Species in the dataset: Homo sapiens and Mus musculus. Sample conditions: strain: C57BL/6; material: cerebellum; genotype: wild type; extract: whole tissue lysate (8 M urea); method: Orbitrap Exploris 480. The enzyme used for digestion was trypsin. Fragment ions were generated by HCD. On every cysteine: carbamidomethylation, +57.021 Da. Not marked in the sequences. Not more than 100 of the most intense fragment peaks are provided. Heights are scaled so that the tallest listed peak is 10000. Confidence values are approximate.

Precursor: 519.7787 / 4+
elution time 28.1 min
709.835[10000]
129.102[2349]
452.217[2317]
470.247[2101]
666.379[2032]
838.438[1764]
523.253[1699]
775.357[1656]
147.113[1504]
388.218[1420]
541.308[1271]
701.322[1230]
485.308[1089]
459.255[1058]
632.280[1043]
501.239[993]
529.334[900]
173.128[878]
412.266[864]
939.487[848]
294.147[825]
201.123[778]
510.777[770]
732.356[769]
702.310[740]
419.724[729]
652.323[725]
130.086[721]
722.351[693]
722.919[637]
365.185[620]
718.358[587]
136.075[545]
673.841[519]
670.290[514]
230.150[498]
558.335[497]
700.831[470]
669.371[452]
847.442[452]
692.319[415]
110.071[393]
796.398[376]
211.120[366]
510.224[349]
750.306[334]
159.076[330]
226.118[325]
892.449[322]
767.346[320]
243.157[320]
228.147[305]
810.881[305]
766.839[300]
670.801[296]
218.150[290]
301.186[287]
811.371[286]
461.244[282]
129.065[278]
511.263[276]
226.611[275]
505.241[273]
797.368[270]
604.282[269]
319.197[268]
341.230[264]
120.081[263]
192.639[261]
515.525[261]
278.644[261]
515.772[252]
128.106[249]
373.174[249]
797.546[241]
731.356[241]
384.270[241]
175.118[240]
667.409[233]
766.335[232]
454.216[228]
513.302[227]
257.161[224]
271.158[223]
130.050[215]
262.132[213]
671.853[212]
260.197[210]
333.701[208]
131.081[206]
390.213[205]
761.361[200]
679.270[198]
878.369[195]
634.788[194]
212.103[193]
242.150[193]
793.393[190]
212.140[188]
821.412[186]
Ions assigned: y1 147.113, y2 260.197, y4 485.308, y4^2+ 243.157, y11^2+ 666.379, y12^2+ 722.919, b4 501.239, b5 632.280, b12^2+ 732.356, b13^2+ 796.398, y1-H2O 129.102, y1-NH3 130.086, a5 604.282, prec-NH3^4+ 515.525, Imm-Y 136.075, prec-NH3^4+ 13C 515.772
Best candidate: SREQMINDRIGYKPQLK
Estimated confidence: 0.90
PTMs: none
Monoisotopic mass: 2075.0946 Da
Bond coverage: 7 of 16
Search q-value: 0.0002
Protein: Anaphase-promoting complex subunit CDC26 (Cdc26, Q99JP4)
Residues: 56-72
Species: Mus musculus
Measured neutral mass: 2075.086 Da